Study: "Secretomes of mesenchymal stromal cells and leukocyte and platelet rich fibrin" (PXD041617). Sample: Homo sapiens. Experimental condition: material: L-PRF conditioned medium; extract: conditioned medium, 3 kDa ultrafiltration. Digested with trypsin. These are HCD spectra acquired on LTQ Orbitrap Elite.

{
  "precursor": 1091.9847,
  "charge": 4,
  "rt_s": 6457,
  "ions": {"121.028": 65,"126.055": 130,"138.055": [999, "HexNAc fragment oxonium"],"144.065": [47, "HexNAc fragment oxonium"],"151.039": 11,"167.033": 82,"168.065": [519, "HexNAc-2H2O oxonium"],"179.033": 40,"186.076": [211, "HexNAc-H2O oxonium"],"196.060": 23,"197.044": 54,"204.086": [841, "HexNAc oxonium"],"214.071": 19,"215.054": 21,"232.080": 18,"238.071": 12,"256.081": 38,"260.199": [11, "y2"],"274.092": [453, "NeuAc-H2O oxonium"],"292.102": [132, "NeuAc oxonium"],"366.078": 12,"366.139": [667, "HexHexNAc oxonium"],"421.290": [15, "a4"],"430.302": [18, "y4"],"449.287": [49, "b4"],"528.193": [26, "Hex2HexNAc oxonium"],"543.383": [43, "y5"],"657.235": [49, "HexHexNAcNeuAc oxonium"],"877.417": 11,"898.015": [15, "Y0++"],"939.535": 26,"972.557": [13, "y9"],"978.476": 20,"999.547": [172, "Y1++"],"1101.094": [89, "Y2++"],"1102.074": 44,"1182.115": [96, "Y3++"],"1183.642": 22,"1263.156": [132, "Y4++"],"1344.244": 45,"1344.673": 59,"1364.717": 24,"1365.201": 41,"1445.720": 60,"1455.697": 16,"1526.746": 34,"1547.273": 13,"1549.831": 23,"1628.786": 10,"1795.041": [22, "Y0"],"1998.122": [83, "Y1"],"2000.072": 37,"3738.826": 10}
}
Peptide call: VVLHPN(HexNAc5Hex6NeuAc2)YSQVDIGLIK
Conf.: good
Calculated mass: 4363.9086 Da | Explained intensity: 82% | Bonds covered: 5 of 15 | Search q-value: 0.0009 | Species: Homo sapiens | Measured neutral mass: 4363.910 Da